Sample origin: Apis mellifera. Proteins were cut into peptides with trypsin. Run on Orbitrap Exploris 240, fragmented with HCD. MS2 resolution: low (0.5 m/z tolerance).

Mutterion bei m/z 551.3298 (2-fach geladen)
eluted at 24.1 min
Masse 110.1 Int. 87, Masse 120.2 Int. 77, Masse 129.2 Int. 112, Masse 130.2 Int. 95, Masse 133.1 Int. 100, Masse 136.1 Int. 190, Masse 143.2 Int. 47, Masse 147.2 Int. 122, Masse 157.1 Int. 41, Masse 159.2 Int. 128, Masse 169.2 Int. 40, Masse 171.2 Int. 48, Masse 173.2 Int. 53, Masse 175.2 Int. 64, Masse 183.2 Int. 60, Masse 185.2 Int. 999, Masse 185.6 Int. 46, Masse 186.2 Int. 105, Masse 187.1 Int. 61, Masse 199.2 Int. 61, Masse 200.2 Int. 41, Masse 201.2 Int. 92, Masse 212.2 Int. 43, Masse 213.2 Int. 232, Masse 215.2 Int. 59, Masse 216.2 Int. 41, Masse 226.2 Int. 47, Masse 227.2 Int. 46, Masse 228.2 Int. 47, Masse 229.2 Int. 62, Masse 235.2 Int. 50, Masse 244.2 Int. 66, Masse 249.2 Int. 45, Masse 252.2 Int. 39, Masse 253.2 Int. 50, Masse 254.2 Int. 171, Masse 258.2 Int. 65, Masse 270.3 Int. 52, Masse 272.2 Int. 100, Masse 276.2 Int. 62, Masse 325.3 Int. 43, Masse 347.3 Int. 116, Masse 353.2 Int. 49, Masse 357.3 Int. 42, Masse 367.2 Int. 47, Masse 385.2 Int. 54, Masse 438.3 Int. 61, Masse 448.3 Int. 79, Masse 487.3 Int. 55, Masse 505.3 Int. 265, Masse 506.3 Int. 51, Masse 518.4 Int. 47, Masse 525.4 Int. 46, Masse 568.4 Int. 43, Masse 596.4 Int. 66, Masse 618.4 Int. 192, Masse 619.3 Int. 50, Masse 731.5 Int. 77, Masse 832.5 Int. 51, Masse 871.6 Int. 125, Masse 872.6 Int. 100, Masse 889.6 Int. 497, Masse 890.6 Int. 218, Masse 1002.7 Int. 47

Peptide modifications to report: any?
No, none.

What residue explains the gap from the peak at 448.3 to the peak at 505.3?
The two peaks differ by 57.0; this matches glycine (G), residue mass 57.0.

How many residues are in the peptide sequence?
11 residues in total.

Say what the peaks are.
  147.2 y_1
  276.2 y_2
  347.3 y_3
  448.3 y_4
  505.3 y_5
  618.4 y_6
  731.5 y_7
  832.5 y_8
  889.6 y_9
  1002.7 y_10
  213.2 b_2
  270.3 b_3
  129.2 y_1-H2O
  258.2 y_2-H2O
  487.3 y_5-H2O
  871.6 y_9-H2O
  252.2 b_3-H2O
  353.2 b_4-H2O
  185.2 a_2
  506.3 y_5+i
  619.3 y_6+i
  890.6 y_9+i

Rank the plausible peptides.
1. VIGTLLGTAEK (near certain)